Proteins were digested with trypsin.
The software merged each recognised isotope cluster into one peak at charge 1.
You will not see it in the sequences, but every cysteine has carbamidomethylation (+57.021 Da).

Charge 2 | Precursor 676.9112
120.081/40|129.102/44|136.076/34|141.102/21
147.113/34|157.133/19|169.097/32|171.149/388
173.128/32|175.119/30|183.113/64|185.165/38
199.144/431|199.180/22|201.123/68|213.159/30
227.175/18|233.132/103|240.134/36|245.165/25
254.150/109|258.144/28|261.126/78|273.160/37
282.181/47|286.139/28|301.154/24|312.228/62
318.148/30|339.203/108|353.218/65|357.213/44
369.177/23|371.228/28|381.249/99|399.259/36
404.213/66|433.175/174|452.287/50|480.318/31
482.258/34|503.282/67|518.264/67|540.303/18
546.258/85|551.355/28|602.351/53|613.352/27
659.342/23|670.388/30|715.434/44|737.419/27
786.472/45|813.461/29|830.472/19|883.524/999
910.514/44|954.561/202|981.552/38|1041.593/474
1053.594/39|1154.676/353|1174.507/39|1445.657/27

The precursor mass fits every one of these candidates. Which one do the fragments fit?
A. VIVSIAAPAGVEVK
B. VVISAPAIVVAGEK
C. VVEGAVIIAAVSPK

B fits best.

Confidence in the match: firm
Peaks accounted for: 129.10 -> y1-H2O; 141.10 -> internal-AP-CO; 147.11 -> y1; 169.10 -> internal-AP; 171.15 -> a2; 173.13 -> internal-IS-CO; 183.11 -> internal-IS-H2O; 185.17 -> internal-VI-CO; 199.14 -> b2; 201.12 -> internal-IS; 213.16 -> internal-VI; 240.13 -> internal-APA; 258.14 -> y2-H2O; 282.18 -> internal-PAI; 312.23 -> b3; 353.22 -> internal-APAI; 371.23 -> internal-VISA; 381.25 -> b4-H2O; 399.26 -> b4; 404.21 -> y4; 452.29 -> b5-H2O; 480.32 -> internal-PAIVV; 503.28 -> y5; 551.36 -> internal-PAIVVA; 602.35 -> y6; 715.43 -> y7; 786.47 -> y8; 883.52 -> y9; 954.56 -> y10; 1041.59 -> y11; 1154.68 -> y12